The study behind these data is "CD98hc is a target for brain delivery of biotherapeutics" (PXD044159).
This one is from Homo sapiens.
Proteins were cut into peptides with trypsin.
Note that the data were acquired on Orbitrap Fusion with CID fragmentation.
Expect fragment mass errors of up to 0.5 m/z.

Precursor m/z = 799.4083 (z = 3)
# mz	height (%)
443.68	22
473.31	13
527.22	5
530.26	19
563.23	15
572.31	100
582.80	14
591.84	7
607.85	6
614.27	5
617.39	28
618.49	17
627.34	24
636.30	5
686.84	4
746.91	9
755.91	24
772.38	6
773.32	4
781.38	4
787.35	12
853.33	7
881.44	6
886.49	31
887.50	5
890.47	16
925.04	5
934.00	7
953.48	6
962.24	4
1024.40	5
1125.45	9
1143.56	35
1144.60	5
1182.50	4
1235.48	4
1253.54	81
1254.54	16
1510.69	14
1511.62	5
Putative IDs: {"[TMT6plex]-DGP[Oxidation]P[Oxidation]GPAGNTGAP[Oxidation]GSP[Oxidation]GVSGPK[TMT6plex]": "unlikely, 20%", "[TMT6plex]-DGPP[Oxidation]GP[Oxidation]AGNTGAP[Oxidation]GSP[Oxidation]GVSGPK[TMT6plex]": "unlikely, 20%"}
The peaks do not settle the modification site.
Precursor neutral mass: 2395.203 Da
Assigned peaks for the first candidate: 572.31 is y10²⁺; 1253.54 is b12; 1143.56 is y10; 886.49 is y7; 617.39 is y4; 627.34 is b12²⁺ or y12-H2O²⁺; 755.91 is b15²⁺; 443.68 is y7²⁺; 530.26 is y3; 1254.54 is b12 13C; 890.47 is b18²⁺; 563.23 is b10²⁺ or y10-H2O²⁺; 1510.69 is b15; 582.80 is b11-H2O²⁺; 473.31 is y2; 746.91 is b15-H2O²⁺; 1125.45 is b10; 591.84 is b11²⁺; 934.00 is b19²⁺; 853.33 is b7; 607.85 is y11²⁺; 881.44 is b18-H2O²⁺; 953.48 is b20-H2O²⁺; 772.38 is y15²⁺; 887.50 is y7 13C; 1024.40 is b9; 1144.60 is y10 13C; 636.30 is y12²⁺; 1511.62 is b15 13C; 925.04 is b19-H2O²⁺; 686.84 is y13²⁺; 1182.50 is b11; 1235.48 is b12-H2O